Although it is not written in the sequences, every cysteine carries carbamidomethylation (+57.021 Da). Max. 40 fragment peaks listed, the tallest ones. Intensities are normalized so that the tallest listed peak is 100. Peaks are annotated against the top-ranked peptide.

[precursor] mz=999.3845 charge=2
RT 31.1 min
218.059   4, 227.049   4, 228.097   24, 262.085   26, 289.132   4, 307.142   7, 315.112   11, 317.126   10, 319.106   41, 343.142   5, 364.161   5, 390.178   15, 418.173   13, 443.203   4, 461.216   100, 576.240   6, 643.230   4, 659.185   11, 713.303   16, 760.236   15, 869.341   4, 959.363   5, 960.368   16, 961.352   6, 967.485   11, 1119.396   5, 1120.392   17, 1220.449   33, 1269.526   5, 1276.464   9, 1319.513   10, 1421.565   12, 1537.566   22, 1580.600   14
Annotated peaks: 307.142 y(2), 364.161 y(3), 461.216 y(4), 576.240 y(5), 713.303 y(6), 959.363 y(8), 1119.396 y(9), 1220.449 y(10), 1319.513 y(11), 1580.600 y(13), 262.085 b(2), 319.106 b(3), 418.173 b(4), 1537.566 b(13), 289.132 y(2)-H2O, 443.203 y(4)-H2O, 390.178 a(4), 218.059 internal-CG, 315.112 internal-PGC, 317.126 internal-CGV
Candidates:
* TCGVCTVTCMDHDPGCK [confident, 99%]
Modified residues: only the fixed ones; Chemical formula: C76H124N24O29S5; Monoisotopic mass: 1996.7570 Da; Precursor mass error: -1.3 ppm; Explained intensity: 71%; Backbone bonds with an ion: 12 of 16; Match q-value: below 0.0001; Neutral mass: 1996.754 Da; Order not shown by the fragments: T1-C2, C5-T6, M10-D11, C16-K17

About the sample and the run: The sample under study is from Phaeocystis antarctica. Proteins were cut into peptides with trypsin. Data were collected on Q Exactive.